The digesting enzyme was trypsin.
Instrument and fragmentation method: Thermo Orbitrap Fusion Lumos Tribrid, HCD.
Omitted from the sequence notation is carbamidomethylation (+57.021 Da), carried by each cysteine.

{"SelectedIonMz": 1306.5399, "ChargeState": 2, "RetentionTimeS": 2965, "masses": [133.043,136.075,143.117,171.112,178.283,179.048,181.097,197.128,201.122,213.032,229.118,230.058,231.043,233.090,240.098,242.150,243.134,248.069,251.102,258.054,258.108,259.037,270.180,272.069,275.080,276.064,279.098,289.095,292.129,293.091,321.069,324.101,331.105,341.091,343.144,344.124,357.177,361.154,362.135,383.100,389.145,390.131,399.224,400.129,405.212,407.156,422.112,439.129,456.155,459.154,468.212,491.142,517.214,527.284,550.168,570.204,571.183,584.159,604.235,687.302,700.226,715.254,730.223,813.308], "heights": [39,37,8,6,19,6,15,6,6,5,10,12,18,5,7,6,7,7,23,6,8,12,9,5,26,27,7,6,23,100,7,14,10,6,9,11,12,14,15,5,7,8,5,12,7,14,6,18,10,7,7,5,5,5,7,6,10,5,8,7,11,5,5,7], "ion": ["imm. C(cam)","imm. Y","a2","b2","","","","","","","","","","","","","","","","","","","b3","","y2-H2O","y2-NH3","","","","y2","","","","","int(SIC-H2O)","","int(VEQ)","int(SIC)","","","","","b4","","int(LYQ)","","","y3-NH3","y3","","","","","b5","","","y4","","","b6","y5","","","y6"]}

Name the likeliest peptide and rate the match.
GIVEQCCTSICSLYQLEN(deam)YCN
Confidence in the match: firm

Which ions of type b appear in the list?
b2, b3, b4, b5 and b6.

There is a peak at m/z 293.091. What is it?
The identity of the m/z 293.091 peak is y2: the last 2 residues (CN), charge 1+.

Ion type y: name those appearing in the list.
y2, y3, y4, y5 and y6.

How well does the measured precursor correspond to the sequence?
Compared with the calculated m/z (1306.5422), the error amounts to -1.8 ppm.